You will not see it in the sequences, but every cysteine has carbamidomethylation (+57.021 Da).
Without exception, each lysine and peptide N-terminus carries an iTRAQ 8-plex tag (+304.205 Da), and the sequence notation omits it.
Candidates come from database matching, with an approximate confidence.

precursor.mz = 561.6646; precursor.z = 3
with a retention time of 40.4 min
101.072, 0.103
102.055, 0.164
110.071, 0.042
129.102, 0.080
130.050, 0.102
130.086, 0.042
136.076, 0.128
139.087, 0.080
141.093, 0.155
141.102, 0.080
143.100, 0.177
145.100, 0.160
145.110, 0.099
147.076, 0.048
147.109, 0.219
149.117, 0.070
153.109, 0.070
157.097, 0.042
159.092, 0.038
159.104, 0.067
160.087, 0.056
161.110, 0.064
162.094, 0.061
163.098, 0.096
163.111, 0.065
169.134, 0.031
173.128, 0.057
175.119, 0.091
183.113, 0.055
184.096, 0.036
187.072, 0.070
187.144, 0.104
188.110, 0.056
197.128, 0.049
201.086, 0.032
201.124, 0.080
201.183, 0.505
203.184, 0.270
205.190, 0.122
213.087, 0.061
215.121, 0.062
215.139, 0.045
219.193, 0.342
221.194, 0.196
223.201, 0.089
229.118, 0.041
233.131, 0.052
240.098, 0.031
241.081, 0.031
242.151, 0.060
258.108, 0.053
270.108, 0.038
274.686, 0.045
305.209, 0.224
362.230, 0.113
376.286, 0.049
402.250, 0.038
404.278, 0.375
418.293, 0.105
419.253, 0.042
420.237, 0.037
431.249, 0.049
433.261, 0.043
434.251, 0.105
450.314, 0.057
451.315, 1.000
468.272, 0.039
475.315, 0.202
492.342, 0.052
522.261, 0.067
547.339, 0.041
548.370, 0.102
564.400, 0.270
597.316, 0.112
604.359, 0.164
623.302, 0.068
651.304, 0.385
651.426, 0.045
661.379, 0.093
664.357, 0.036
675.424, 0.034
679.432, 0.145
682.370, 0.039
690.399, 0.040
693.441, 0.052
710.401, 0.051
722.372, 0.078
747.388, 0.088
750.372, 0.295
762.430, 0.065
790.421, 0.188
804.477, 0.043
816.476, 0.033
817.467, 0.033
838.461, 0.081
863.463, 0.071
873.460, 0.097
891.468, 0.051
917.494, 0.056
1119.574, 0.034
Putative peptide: VAEGQ[Deamidated]TLDLK - 0.99
Modifications: deamidation on Q5
Elemental formula: C60[13C]14H127N17[15N]2O24
Precursor error: +0.5 ppm
Backbone bonds with an ion: 9 of 9
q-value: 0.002
Protein match: Basement membrane-specific heparan sulfate proteoglycan core protein (HSPG2, P98160)
Position in protein: 2838-2847
Precursor neutral mass: 1681.972 Da
Order not fixed by the main ion series: none
Labelled peaks:
mz,ion
102.055,immonium E
240.098,internal AEG-H2O
258.108,internal AEG
305.209,tag ion
376.286,a1
404.278,b1
451.315,y1
475.315,b2
564.400,y2
604.359,b3
661.379,b4
679.432,y3
762.430,a5
790.421,b5
873.460,b6-H2O
891.468,b6
1119.574,b8

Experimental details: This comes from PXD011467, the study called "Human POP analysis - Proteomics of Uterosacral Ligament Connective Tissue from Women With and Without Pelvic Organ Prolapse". Species sampled: Homo sapiens. Experimental condition: material: uterosacral ligament connective tissue. Cleaved with trypsin. Analysis was carried out on Q Exactive.